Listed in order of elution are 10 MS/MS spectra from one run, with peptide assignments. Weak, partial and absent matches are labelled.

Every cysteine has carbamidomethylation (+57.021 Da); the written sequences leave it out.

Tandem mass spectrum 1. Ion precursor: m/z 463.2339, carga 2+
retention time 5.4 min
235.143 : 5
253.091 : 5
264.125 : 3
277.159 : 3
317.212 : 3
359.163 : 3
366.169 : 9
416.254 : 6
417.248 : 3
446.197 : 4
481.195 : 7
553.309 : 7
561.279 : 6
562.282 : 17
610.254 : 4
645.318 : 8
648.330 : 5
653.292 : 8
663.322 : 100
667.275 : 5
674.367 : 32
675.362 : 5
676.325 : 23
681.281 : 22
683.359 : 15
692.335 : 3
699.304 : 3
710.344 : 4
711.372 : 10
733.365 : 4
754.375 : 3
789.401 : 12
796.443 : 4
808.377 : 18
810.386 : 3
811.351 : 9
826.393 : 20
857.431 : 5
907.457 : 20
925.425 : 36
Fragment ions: 562.28: y5; 663.32: y6; 826.39: y7; 692.34: b6; 446.20: y4-NH3; 645.32: y6-H2O; 808.38: y7-H2O; 235.14: a2
Ranking:
* VYTVDNSK (0.80)
* another sequence or form (0.20)

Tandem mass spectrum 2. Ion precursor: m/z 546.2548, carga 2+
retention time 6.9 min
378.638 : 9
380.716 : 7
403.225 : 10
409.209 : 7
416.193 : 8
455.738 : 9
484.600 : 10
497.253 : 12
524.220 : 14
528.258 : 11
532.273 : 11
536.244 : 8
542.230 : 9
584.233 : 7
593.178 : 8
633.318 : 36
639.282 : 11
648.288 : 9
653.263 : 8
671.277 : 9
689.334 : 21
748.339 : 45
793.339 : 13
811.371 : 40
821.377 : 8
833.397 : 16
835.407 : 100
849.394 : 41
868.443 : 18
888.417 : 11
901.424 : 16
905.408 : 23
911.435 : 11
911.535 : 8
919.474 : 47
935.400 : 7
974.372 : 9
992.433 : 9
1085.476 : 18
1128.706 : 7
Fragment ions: 403.23: y4; 532.27: y5; 633.32: y6; 748.34: y7; 849.39: y8; 416.19: y8-H2O^2; 671.28: b6-H2O
Ranking:
* ELTDTEAQGK (0.90)
Modified residues: none
Formula: C44H74N12O20
Taxon: Periconia digitata

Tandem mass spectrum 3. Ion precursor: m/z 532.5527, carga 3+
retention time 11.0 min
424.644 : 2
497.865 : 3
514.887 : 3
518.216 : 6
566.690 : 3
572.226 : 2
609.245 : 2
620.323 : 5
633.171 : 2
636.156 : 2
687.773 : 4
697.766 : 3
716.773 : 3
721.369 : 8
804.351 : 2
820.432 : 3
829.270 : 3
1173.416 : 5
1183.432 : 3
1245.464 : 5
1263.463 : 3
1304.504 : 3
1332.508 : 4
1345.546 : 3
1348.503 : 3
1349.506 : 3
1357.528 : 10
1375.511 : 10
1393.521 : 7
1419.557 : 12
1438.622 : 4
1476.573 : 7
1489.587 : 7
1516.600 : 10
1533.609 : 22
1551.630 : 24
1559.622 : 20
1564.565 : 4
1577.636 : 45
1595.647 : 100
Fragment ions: no ion series assigned
Ranking: no reliable match

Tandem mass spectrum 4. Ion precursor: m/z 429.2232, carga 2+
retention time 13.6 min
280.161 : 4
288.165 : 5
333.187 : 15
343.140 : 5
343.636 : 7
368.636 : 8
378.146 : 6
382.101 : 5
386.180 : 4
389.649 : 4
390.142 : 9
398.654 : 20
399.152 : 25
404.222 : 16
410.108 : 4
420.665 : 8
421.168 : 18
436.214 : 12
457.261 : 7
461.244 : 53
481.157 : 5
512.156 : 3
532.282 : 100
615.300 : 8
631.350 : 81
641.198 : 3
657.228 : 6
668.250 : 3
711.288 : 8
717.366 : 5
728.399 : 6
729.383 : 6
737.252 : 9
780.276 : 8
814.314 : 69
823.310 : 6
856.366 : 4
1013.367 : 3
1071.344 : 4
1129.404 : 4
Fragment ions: 333.19: y2; 404.22: y3; 461.24: y4; 532.28: y5; 631.35: y6; 728.40: y7; 436.21: b5-H2O; 386.18: internal AGAW
Ranking:
* EPVAGAWK (0.99)
Modified residues: none
Formula: C40H60N10O11
Taxon: Periconia digitata

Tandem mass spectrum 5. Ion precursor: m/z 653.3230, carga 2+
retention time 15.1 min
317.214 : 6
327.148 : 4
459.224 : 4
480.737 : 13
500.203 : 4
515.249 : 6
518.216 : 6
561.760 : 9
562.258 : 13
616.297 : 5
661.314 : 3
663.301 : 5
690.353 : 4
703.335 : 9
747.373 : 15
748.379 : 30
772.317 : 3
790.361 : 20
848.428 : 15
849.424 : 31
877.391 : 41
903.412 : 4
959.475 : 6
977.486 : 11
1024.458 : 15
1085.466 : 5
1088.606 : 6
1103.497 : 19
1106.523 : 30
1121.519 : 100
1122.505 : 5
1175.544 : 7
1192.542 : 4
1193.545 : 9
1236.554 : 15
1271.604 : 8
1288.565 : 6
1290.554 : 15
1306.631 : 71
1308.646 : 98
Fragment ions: 317.21: y3; 690.35: y6; 747.37: y7; 848.43: y8; 1192.54: y11; 616.30: b6; 959.48: y9-NH3; 1175.54: y11-NH3; 1085.47: b10-NH3
Ranking:
* LSEQTGCNVLGK (0.85)
* another sequence or form (0.15)
Modified residues: only the fixed ones
Formula: C53H92N16O20S
Taxon: Periconia digitata

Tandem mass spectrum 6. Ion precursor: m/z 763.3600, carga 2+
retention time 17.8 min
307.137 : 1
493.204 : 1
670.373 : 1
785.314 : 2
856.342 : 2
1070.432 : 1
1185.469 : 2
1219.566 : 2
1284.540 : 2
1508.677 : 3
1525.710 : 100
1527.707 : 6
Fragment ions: no ion series assigned
Ranking: no peptide assigned

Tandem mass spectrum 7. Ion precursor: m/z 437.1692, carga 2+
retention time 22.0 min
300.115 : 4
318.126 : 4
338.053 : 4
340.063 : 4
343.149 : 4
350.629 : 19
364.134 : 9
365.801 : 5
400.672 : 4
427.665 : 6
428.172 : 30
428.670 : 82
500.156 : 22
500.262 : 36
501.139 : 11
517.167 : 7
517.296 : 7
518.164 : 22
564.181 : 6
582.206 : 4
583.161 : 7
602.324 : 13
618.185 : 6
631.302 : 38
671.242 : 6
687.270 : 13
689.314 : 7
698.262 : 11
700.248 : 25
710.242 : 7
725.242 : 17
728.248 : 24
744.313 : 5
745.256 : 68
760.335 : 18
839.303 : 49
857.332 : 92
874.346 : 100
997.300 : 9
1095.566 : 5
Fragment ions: no ion series assigned
Ranking: unknown

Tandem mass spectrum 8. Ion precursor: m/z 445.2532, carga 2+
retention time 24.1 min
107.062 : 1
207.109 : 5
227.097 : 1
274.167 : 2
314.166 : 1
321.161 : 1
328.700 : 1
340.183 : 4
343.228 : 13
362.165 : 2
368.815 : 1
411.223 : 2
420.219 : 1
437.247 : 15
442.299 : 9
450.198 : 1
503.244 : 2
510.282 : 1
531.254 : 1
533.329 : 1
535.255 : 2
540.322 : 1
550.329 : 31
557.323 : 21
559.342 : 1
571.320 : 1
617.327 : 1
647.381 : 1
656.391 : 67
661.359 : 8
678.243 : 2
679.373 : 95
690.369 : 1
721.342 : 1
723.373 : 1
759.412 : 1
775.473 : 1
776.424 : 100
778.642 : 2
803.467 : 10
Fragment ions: 437.25: y3; 550.33: y4; 679.37: y5; 776.42: y6; 340.18: b3; 420.22: y3-NH3; 661.36: y5-H2O; 503.24: internal PEIY
Ranking:
* LPEIYVR (0.80)
* another sequence or form (0.20)

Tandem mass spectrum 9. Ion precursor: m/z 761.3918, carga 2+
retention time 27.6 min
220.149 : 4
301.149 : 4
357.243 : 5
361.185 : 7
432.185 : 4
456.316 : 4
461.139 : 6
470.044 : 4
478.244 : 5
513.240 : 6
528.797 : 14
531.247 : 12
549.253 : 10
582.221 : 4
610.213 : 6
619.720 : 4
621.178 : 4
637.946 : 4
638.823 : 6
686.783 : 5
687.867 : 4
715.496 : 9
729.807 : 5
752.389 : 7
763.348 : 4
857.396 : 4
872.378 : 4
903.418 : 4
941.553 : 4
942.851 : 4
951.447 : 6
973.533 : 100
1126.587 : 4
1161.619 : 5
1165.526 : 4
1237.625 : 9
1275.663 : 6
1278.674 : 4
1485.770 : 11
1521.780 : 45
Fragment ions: no ion series assigned
Ranking: no peptide assigned

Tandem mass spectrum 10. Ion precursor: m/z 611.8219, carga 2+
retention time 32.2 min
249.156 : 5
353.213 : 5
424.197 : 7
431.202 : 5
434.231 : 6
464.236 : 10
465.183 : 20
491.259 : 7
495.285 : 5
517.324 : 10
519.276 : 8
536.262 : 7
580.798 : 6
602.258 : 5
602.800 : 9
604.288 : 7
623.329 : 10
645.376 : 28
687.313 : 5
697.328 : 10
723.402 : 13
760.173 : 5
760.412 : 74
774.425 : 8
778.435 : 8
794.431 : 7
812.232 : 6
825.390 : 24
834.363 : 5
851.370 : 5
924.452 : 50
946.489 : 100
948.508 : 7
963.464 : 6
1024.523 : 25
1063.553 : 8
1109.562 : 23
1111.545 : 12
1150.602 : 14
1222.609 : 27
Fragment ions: 760.41: y7; 946.49: y8; 1109.56: y9; 963.46: b8; 249.16: a2
Ranking:
* LYWDQGSLLK (0.70)
* another sequence or form (0.30)

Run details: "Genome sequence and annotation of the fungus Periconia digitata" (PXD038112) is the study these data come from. Sampled organism(s): Periconia digitata. Proteomic data were generated to support genome annotation of the fungus Periconia digitata, grown in several liquid media. Mycelium proteins were extracted sequentially with different buffers and analysed by LC-MS/MS. Proteins were cut into peptides with trypsin. The experiment used timsTOF Pro as its mass spectrometer.